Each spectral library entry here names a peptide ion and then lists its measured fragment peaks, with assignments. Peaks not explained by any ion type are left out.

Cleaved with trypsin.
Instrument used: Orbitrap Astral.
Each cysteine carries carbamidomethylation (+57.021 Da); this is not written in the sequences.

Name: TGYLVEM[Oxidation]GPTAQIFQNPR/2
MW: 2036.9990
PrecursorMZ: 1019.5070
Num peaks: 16
136.075 37 Y immonium
272.171 42 y2
322.139 100 b3
386.214 27 y3
407.229 21 a4
435.223 49 b4
514.272 33 y4
661.339 23 y5
774.424 26 y6
1171.620 47 y10
1228.641 53 y11
1311.678 21 y12-CH4SO
1375.679 29 y12
1440.721 33 y13-CH4SO
1504.720 23 y13
1505.722 35 y13 M+1
Confidence: 0.99

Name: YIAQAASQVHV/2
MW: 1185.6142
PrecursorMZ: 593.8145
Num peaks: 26
110.071 6 H immonium
136.075 52 Y immonium
200.103 17 internal-AQ
237.134 5 y2-H2O
249.160 100 a2
255.145 33 y2
271.140 10 internal-AQA
277.154 44 b2
348.191 11 b3
354.213 10 y3
411.216 8 y8-H2O++
420.221 2 y8++
452.226 3 internal-SQVH
476.249 3 b4
482.271 4 y4
569.304 14 y5
640.340 20 y6
693.367 2 y7-H2O
711.377 35 y7
821.424 4 y8-H2O
822.409 13 y8-NH3
839.436 8 y8
892.462 3 y9-H2O
893.450 4 y9-NH3
910.474 48 y9
1023.555 3 y10
Confidence: 0.99